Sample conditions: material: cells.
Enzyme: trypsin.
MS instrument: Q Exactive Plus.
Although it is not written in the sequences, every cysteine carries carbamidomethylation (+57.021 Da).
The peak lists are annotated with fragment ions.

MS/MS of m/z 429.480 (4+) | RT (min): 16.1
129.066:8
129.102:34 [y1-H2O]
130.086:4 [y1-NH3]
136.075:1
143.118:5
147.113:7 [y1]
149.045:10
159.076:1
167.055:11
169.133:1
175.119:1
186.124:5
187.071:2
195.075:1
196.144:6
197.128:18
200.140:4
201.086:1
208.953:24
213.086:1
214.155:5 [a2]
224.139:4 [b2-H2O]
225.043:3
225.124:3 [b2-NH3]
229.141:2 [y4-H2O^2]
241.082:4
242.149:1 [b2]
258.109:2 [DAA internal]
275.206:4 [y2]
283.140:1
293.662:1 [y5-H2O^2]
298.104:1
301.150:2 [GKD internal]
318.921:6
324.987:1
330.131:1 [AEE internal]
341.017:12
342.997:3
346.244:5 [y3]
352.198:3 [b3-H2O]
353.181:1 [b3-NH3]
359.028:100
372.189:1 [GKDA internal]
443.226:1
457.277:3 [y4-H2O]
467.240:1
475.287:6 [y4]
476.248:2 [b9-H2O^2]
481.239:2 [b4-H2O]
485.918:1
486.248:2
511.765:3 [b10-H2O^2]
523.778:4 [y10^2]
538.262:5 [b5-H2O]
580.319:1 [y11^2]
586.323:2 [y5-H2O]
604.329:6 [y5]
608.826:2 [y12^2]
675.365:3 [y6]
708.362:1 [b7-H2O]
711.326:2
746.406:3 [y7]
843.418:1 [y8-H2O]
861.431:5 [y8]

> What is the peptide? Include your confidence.
QIQEGLGKDAAEEAKK
Estimated probability: 0.99

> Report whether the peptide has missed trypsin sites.
The missed-cleavage count is 2, with no cut after K8 and K15.

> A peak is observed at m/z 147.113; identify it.
Peak m/z 147.113 -> y1: the last residue (K), charge 1+.

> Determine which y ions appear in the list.
y1, y2, y3, y4, y5, y6, y7, y8, y10, y11 and y12.

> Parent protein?
Large ribosomal subunit protein bL12c (rpl12, A0T0C0), residues 101 to 116.